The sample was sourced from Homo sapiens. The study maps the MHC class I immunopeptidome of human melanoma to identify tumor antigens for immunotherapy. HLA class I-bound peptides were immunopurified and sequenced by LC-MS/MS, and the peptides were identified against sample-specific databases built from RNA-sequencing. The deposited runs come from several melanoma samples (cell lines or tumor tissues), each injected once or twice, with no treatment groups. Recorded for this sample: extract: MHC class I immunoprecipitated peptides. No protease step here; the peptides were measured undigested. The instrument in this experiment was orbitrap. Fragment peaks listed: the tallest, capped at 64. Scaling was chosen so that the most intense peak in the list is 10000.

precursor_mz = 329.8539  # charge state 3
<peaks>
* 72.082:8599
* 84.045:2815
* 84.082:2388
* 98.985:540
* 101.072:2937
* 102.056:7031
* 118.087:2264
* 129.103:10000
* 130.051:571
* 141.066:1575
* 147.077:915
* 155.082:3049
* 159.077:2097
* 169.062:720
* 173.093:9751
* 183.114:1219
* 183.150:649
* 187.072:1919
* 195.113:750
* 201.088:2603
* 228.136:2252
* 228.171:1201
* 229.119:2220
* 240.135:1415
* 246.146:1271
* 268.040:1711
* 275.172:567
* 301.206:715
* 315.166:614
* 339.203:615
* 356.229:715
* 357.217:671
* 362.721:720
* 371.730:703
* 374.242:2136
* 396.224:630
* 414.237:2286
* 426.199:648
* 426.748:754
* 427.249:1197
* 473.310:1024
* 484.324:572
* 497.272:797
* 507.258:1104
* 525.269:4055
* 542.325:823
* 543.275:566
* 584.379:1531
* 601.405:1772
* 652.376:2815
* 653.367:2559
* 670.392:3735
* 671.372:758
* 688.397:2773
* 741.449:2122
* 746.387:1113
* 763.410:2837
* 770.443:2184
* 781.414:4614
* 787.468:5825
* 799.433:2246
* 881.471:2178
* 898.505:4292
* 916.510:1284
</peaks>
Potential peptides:
* AEGEKVKQV 99%
Molecular formula: C42H74N12O15; Monoisotopic mass: 986.5397 Da; Intensity explained: 50%; Cleavages seen: 7 of 8; Protein match: Flotillin-2 (FLOT2, Q14254); Organism: Homo sapiens; Measured neutral mass: 986.540 Da
Peak annotations:
- 118.087: y1
- 246.146: y2
- 374.242: y3
- 473.310: y4
- 601.405: y5
- 301.206: y5++
- 787.468: y7
- 916.510: y8
- 201.088: b2
- 228.136: y2-H2O
- 229.119: y2-NH3
- 356.229: y3-H2O
- 357.217: y3-NH3
- 584.379: y5-NH3
- 770.443: y7-NH3
- 898.505: y8-H2O
- 173.093: a2
- 315.166: internal GEK
- 414.237: internal GEKV
- 484.324: internal KVKQ
- 72.082: imm(V)
- 84.045: imm(E-H2O)
- 84.082: imm(K-NH3)
- 101.072: imm(Q)
- 102.056: imm(E)